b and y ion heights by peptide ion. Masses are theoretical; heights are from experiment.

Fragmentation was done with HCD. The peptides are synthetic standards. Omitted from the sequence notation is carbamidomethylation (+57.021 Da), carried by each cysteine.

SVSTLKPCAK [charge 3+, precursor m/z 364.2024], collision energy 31
147.113	327	y1
187.108	157	b2
218.150	125	y2
238.120	36	y4(2+)
358.710	26	y6(2+)
378.181	94	y3
409.234	42	y7(2+)
452.750	128	y8(2+)
475.233	999	y4
603.328	272	y5
716.412	160	y6

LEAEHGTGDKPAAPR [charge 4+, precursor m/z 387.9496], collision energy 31
136.589	20	y2(2+)
175.119	63	y1
243.134	60	b2
256.153	838	y5(2+)
272.172	91	y2
320.200	67	y6(2+)
343.209	191	y3
369.528	149	y11(3+)
414.246	490	y4
436.221	123	y13(3+)
479.236	72	y14(3+)
485.259	216	y10(2+)
511.299	999	y5
553.789	128	y11(2+)
618.310	40	y12(2+)
811.442	35	y8

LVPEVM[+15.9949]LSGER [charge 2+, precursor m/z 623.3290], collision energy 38
175.119	594	y1
213.160	206	b2
304.162	50	y2
354.671	60	y6(2+)
361.183	298	y3
404.205	61	y7(2+)
448.215	798	y4
517.253	879	y9(2+)
561.299	999	y5
708.334	698	y6
807.403	960	y7
936.445	625	y8
1033.498	478	y9

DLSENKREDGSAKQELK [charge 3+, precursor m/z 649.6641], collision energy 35
147.113	293	y1
229.118	317	b2
260.197	352	y2
316.150	70	b3
358.719	16	y6(2+)
389.239	61	y3
402.235	11	y7(2+)
422.220	24	b7(2+)
430.745	89	y8(2+)
445.193	8	b4
486.741	57	b8(2+)
488.259	15	y9(2+)
517.298	79	y4
544.254	198	b9(2+)
572.765	8	b10(2+)
616.281	18	b11(2+)
630.831	91	y11(2+)
645.393	48	y5
651.800	45	b12(2+)
687.331	19	b6
694.878	74	y12(2+)
715.847	94	b13(2+)
751.900	229	y13(2+)
779.876	71	b14(2+)
803.462	16	y7
816.421	234	y14(2+)
843.432	46	b7
844.398	228	b15(2+)
859.937	999	y15(2+)
900.940	94	b16(2+)
972.474	14	b8
975.511	18	y9
1087.501	36	b9
1104.553	10	y10